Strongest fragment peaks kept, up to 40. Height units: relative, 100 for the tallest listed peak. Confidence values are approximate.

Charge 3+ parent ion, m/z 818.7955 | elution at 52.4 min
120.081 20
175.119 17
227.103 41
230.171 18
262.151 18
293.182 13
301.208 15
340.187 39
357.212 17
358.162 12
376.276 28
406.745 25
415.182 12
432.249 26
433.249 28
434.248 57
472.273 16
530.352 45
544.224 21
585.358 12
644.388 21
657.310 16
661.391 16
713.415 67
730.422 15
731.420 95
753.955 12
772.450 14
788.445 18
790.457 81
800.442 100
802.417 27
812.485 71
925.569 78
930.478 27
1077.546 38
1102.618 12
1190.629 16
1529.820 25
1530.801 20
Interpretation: (tmt)-NQLQVLPELLFQNNQALSR [firm, 99%]
PTMs: a TMT 6/10/11-plex tag on the N-terminus
Monoisotopic mass: 2453.3593 Da
Backbone bonds with an ion: 11 of 18
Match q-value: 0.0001
Neutral mass: 2453.365 Da
Order not shown by the fragments: N1-Q2, P7-L9, N13-L17
Ions assigned: 175.119 y1 +R, 262.151 y2 +S, 802.417 y7, 930.478 y8 +Q, 1077.546 y9 +F, 1190.629 y10 +L, 1529.820 y13 +PEL, 472.273 b2 +(tmt)-NQ, 585.358 b3 +L, 713.415 b4 +Q, 812.485 b5 +V, 925.569 b6 +L, 340.187 int(LPE), 120.081 F immonium, 230.171 cleaved tag

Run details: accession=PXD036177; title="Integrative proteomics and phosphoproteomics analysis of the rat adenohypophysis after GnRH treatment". Source organism: Rattus norvegicus. Conditions of this sample: material: adenohypophysis; multiplexed conditions: negative control and GnRH (gonadorelin) treated. enzyme=trypsin. The fragmentation method was HCD, and the measurements were made on Q Exactive HF.